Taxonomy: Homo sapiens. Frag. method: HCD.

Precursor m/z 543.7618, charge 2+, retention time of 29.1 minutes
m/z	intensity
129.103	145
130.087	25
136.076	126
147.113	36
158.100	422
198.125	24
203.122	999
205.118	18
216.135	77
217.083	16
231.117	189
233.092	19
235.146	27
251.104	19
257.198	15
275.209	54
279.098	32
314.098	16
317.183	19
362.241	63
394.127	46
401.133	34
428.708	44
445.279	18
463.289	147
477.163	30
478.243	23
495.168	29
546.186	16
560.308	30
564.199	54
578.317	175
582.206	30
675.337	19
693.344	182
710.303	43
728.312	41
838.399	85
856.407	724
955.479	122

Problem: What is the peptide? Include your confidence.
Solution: MVYDDTSKK - high

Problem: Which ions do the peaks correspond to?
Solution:
129.103  y1-18
130.087  y1-17
136.076  immonium Y
147.113  y1
198.125  int SK-18
203.122  a2
216.135  int SK
217.083  int DT
231.117  b2
251.104  int YD-28
257.198  y2-18
275.209  y2
279.098  int YD
317.183  int TSK
362.241  y3
394.127  int YDD
428.708  y7^2
445.279  y4-18
463.289  y4
478.243  y8^2
560.308  y5-18
578.317  y5
675.337  y6-18
693.344  y6
838.399  y7-18
856.407  y7
955.479  y8

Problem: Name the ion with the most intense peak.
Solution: Ion: a2. m/z: 203.122. Corresponds to the first 2 residues (MV), charge 1+, minus CO.

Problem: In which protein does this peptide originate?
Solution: Ena/VASP-like protein (EVL, Q9UI08), residues 14 to 22.

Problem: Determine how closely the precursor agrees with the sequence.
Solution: Compared with the calculated m/z (543.7604), the error amounts to +2.5 ppm.